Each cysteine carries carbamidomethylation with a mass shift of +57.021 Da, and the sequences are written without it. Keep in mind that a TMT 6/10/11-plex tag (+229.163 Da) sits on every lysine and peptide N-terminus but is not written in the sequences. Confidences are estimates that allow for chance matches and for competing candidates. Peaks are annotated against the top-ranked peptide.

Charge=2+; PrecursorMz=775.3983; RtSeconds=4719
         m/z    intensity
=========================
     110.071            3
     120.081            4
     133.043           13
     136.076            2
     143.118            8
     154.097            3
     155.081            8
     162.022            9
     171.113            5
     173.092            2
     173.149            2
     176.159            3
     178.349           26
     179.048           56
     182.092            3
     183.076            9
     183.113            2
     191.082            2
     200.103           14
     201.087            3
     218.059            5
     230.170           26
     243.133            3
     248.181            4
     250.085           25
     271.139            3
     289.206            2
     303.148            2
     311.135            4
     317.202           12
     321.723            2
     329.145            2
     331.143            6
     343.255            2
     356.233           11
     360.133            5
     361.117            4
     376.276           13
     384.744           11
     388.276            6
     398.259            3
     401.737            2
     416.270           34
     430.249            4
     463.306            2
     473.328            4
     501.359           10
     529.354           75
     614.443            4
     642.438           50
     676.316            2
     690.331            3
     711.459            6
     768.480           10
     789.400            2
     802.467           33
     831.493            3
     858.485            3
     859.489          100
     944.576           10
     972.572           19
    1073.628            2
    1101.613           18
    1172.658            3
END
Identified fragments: 179.048 [y1], 250.085 [y2], 317.202 [b1], 416.270 [b2], 529.354 [b3], 642.438 [b4], 802.467 [b5], 859.489 [b6], 972.572 [b7], 1101.613 [b8], 1172.658 [b9], 360.133 [y3-18], 361.117 [y3-17], 398.259 [b2-18], 289.206 [a1], 388.276 [a2], 501.359 [a3], 614.443 [a4], 831.493 [a6], 944.576 [a7], 1073.628 [a8], 143.118 [GI-28 internal], 171.113 [GI internal], 173.092 [EA-28 internal], 183.076 [EA-18 internal], 200.103 [AQ internal], 201.087 [EA internal], 218.059 [CG internal], 243.133 [IE internal], 271.139 [AQA internal], 311.135 [EAQ-18 internal], 329.145 [EAQ internal], 331.143 [LCG internal], 133.043 [immonium C(cam)], 230.170 [tag ion]
First choice: SVLLCGIEAQAC
Assignment confidence: confident, 99%
Modified residues: only the fixed ones
Formula: C62[13C]4H113N16[15N]O21S2
Calculated monoisotopic mass: 1548.7843 Da
Mass error: -1.4 ppm
Matched intensity: 79%
Protein match: Isochorismatase domain-containing protein 2 (ISOC2, Q96AB3)
Protein's organism: Homo sapiens
Order taken from the database: none

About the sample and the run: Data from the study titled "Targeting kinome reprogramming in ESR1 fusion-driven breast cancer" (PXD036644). The study's record names Homo sapiens and Mus musculus. The sample: material: patient-derived xenograft tumor; clinical group: ER-positive breast cancer; fraction: 05. Protease used: trypsin. The instrument was LTQ Orbitrap, and the fragmentation method was HCD.